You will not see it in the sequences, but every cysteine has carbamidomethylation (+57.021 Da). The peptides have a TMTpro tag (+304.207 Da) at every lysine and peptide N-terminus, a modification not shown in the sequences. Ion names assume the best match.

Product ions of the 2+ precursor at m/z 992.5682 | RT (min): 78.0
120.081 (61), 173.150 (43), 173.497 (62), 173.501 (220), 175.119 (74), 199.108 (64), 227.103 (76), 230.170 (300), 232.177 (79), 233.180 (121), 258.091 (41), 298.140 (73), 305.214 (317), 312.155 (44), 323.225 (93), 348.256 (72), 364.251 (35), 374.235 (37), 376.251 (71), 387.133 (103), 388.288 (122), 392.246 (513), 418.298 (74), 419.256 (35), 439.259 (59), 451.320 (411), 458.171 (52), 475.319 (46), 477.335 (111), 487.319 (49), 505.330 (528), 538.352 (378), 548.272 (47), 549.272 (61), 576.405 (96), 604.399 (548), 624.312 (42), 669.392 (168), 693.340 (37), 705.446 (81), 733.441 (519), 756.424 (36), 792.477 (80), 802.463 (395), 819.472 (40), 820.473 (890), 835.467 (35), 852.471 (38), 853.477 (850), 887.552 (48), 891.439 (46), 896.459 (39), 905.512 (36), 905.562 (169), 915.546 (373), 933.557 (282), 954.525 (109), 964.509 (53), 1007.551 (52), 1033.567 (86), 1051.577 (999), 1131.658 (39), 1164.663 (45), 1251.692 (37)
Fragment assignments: [(451.32, "y1"), (538.35, "y2"), (669.39, "y3"), (756.42, "y4"), (853.48, "y5"), (954.53, "y6"), (1051.58, "y7"), (1164.66, "y8"), (1251.69, "y9"), (392.25, "b1"), (505.33, "b2"), (604.40, "b3"), (733.44, "b4"), (820.47, "b5"), (933.56, "b6"), (1131.66, "b8"), (835.47, "y5-18"), (1033.57, "y7-18"), (487.32, "b2-18"), (802.46, "b5-18"), (915.55, "b6-18"), (364.25, "a1"), (477.34, "a2"), (576.41, "a3"), (705.45, "a4"), (792.48, "a5"), (905.56, "a6"), (199.11, "PT internal"), (305.21, "cleaved tag")]
ID: SLVESIPTPSMSK 99%
Intensity explained: 77% | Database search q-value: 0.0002 | Order taken from the database: none

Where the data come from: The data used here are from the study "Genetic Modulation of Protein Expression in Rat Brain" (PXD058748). Taxonomy: Rattus norvegicus. Conditions of this sample: material: whole brain. The digesting enzyme was trypsin. Acquisition: HCD on Orbitrap Fusion.